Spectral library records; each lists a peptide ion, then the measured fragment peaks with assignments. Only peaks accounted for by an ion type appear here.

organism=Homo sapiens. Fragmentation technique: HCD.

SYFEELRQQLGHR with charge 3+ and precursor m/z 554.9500
120.081=16 (immonium F),136.076=16 (immonium Y)
175.119=15 (y1),223.108=68 (a2)
249.123=2 (int. FE-CO),251.102=9 (b2)
277.117=2 (int. FE),369.198=2 (y3)
447.754=6 (y7++),504.298=15 (y8++)
560.296=2 (y9-NH3++),568.815=15 (y9++)
624.830=3 (y10-NH3++),633.341=32 (y10++)
698.362=8 (y11-NH3++),706.873=100 (y11++)
738.391=2 (y6)
Reliability: high

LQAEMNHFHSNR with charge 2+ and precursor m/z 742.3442
110.072=14 (immonium H),120.081=14 (immonium F)
175.119=25 (y1),225.123=27 (b2-NH3)
242.149=53 (b2),285.134=13 (int. HF)
289.161=12 (y2),313.185=21 (b3)
376.192=58 (y3),496.228=10 (y4-NH3)
513.253=100 (y4),521.736=10 (y8++)
586.252=5 (y9++),613.257=8 (y10-NH3++)
621.775=27 (y10++),660.321=64 (y5)
676.799=15 (y11-H2O++),677.293=23 (y11-NH3++)
733.836=9 (p-NH3++),780.357=9 (y6-NH3)
797.375=44 (y6),824.365=9 (b7)
894.396=12 (y7-NH3),911.424=32 (y7)
1025.443=10 (y8-NH3),1042.464=46 (y8)
1171.500=26 (y9),1242.541=71 (y10)
Reliability: high

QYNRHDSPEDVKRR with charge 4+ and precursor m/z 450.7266
101.071=22 (a1),102.055=12 (immonium E)
110.071=24 (immonium H),136.076=14 (immonium Y)
175.119=28 (y1),271.182=15 (y4-NH3++)
279.695=100 (y4++),337.210=10 (y5++)
399.170=18 (b6-NH3++),442.688=14 (b7-NH3++)
446.224=49 (p-H2O++++),446.473=97 (p-NH3++++)
446.723=69 (p-NH3++++ isotope),493.772=37 (y8++)
503.593=16 (y12+++),551.288=15 (y9++)
557.947=15 (y13+++),612.757=14 (b10-H2O++)
613.247=18 (b10-NH3++)
Reliability: high

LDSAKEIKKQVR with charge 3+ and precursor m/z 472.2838
175.118=3 (y1),201.122=14 (a2)
229.117=12 (b2),265.673=3 (y4++)
386.262=5 (y6++),396.245=16 (y10+++)
402.243=8 (y3),416.214=4 (int. SAKE)
434.587=13 (y11+++),450.785=3 (y7++)
466.280=8 (p-H2O+++),514.830=14 (y8++)
530.338=14 (y4),550.348=12 (y9++)
585.355=3 (y10-NH3++),593.864=70 (y10++)
642.371=11 (y11-H2O++),644.320=7 (b6)
651.377=100 (y11++),658.433=11 (y5)
771.519=8 (y6),900.557=11 (y7)
Reliability: high

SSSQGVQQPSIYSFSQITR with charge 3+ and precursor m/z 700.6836
120.081=16 (immonium F),136.076=39 (immonium Y)
157.098=8 (int. GV),167.082=12 (int. PS-H2O)
175.072=10 (b2),175.119=13 (y1)
185.093=12 (int. PS),216.099=13 (int. SQ)
257.125=17 (int. QQ),276.167=17 (y2)
285.156=8 (int. QGV),389.251=12 (y3)
413.213=7 (int. QGVQ),447.185=8 (b5)
517.311=16 (y4),528.240=9 (b6-H2O)
546.253=16 (b6),604.343=54 (y5)
649.843=13 (y11++),674.314=9 (b7)
704.864=9 (y12-H2O++),705.368=9 (y12-H2O++ isotope)
751.412=47 (y6),784.361=7 (b8-H2O)
802.370=21 (b8),838.442=92 (y7)
968.444=9 (b10-H2O),1001.506=100 (y8)
1099.536=7 (b11),1114.596=18 (y9)
1201.635=10 (y10),1298.677=24 (y11)
Reliability: high

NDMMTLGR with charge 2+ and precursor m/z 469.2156
158.092=4 (y1-NH3),171.113=4 (int. LG)
175.119=9 (y1),202.082=25 (a2)
212.067=4 (b2-H2O),213.051=5 (b2-NH3)
215.114=4 (y2-NH3),230.077=61 (b2)
232.140=14 (y2),343.107=8 (b3-H2O)
344.091=10 (b3-NH3),345.225=18 (y3)
361.118=28 (b3),446.272=72 (y4)
559.303=8 (y5-H2O),577.313=100 (y5)
708.353=74 (y6),823.375=12 (y7)
Reliability: high